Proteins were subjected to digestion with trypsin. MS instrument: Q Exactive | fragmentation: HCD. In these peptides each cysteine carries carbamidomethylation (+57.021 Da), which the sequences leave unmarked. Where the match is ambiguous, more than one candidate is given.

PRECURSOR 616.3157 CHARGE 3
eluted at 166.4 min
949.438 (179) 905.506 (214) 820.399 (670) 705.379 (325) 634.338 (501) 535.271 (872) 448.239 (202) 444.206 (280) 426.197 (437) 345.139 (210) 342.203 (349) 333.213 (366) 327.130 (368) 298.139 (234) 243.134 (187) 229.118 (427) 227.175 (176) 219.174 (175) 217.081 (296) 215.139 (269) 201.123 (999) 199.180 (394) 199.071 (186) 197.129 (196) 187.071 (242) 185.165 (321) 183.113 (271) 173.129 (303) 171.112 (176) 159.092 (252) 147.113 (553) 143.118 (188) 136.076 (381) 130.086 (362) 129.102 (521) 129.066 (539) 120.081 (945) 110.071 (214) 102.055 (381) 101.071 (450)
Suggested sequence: GADTVIIDLEDAVSDSVK
P(correct): 0.99
Next best: nothing close
Modified residues: none
Molecular formula: C78H131N19O32
Monoisotopic mass: 1845.9208 Da
Precursor error: +2.4 ppm
Matched intensity: 80%
Neutral mass: 1845.925 Da
Order taken from the database: G1-A2, D3-T4, I6-L9, S16-V17
Peak labels:
949.438 (179)[y9] 905.506 (214)[none] 820.399 (670)[y8] 705.379 (325)[y7] 634.338 (501)[y6] 535.271 (872)[y5] 448.239 (202)[y4] 444.206 (280)[b5] 426.197 (437)[b5-18] 345.139 (210)[b4] 342.203 (349)[int(IID)] 333.213 (366)[y3] 327.130 (368)[b4-18] 298.139 (234)[none] 243.134 (187)[int(LE)] 229.118 (427)[int(ID)] 227.175 (176)[int(II)] 219.174 (175)[none] 217.081 (296)[int(DT)] 215.139 (269)[int(LE-28)] 201.123 (999)[int(TV)] 199.180 (394)[int(II-28)] 199.071 (186)[int(DT-18)] 197.129 (196)[none] 187.071 (242)[int(AD)] 185.165 (321)[none] 183.113 (271)[int(TV-18)] 173.129 (303)[int(TV-28)] 171.112 (176)[int(AV)] 159.092 (252)[none] 147.113 (553)[y1] 143.118 (188)[int(AV-28)] 136.076 (381)[none] 130.086 (362)[y1-17] 129.102 (521)[y1-18] 129.066 (539)[b2] 120.081 (945)[none] 110.071 (214)[none] 102.055 (381)[imm(E)] 101.071 (450)[a2]